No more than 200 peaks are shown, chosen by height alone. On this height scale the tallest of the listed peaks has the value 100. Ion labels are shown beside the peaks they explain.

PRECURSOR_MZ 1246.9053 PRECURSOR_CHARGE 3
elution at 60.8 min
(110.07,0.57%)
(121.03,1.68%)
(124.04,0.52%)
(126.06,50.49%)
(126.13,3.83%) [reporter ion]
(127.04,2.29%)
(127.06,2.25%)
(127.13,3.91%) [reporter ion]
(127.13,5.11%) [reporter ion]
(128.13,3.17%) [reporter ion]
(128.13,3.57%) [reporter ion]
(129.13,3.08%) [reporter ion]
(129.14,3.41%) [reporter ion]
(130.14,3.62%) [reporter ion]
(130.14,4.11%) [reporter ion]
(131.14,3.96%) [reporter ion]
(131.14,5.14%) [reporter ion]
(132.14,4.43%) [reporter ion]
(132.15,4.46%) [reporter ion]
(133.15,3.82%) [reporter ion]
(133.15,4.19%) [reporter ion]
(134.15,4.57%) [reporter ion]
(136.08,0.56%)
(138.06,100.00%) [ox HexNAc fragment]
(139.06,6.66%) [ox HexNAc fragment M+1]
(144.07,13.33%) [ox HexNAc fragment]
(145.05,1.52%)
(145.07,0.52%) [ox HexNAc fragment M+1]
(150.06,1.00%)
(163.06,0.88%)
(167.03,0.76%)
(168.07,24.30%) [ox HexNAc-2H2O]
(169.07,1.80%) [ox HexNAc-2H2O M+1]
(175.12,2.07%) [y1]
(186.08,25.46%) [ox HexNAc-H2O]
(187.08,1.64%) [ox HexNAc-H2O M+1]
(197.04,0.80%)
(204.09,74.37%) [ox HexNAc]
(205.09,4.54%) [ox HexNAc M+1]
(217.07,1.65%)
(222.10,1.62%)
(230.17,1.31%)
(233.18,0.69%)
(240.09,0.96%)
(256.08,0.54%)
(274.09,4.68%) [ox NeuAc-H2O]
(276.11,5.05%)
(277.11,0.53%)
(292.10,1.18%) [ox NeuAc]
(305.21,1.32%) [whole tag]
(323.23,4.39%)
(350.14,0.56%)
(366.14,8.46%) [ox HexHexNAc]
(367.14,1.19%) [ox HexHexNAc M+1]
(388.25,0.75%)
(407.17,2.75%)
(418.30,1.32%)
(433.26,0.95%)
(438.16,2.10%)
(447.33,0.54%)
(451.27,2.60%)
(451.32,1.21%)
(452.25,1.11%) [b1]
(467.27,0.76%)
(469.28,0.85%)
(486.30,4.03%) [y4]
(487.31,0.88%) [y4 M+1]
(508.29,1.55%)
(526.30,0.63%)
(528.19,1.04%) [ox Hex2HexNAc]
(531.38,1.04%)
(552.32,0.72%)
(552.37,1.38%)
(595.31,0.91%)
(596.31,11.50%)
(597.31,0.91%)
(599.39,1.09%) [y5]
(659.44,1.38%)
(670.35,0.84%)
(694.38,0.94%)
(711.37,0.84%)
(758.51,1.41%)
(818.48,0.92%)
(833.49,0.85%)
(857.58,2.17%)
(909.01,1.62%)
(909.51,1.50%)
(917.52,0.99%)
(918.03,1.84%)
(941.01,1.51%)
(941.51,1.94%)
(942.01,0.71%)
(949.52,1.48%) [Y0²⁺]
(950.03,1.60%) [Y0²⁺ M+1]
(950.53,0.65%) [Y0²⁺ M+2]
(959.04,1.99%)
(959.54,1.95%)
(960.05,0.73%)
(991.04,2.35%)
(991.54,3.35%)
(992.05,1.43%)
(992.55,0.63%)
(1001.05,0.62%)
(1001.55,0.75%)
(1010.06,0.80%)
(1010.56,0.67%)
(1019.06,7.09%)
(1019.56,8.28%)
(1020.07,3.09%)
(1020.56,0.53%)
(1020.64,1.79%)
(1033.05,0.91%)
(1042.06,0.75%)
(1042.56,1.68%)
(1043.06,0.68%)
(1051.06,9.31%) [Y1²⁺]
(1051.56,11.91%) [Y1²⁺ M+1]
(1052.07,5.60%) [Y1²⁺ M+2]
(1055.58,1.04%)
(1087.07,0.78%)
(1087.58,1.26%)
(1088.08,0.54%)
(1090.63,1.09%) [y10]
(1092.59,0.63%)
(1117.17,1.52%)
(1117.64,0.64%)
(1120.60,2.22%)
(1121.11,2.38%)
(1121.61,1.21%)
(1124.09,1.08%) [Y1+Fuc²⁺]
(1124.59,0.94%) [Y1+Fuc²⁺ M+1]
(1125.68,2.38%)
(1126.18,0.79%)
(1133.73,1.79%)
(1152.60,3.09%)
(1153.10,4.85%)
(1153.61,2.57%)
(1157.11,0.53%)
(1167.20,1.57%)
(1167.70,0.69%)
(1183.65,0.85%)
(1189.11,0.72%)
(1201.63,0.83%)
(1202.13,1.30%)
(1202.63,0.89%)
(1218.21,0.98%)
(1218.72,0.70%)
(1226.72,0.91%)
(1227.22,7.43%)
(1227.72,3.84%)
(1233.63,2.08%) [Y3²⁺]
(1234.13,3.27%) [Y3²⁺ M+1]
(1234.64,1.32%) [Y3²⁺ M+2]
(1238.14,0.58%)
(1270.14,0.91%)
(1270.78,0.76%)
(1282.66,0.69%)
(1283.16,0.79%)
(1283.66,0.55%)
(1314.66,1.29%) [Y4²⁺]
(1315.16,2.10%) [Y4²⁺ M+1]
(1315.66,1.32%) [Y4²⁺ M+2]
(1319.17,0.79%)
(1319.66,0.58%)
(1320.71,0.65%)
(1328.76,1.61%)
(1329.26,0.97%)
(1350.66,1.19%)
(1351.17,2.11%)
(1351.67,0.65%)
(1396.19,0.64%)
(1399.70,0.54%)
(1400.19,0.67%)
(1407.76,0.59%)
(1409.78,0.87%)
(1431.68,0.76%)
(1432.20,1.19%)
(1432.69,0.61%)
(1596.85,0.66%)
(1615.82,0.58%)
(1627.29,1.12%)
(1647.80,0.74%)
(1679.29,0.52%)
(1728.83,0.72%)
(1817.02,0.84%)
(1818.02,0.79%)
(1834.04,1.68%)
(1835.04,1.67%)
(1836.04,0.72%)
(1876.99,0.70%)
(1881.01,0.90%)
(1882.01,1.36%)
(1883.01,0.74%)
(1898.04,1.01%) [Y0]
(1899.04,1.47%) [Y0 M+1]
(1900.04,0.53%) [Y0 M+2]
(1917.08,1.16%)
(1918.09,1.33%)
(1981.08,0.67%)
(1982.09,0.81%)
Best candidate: (tmtpro)-M(ox)IENGSLSFLPTLR plus an N-glycan near 1841 Da; its composition is open, probability 0.90
Neutral mass: 3737.694 Da

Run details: The analysed material came from Homo sapiens. Experimental condition: material: aortic valve leaflet; extract: guanidine HCl extract, glycopeptide enriched (HILIC-Z); multiplexed groups: control valve, noncalcified and calcified regions of diseased valve, pooled reference. The proteins were cleaved with trypsin. Fragmentation was carried out by HCD, with Orbitrap Ascend as the instrument.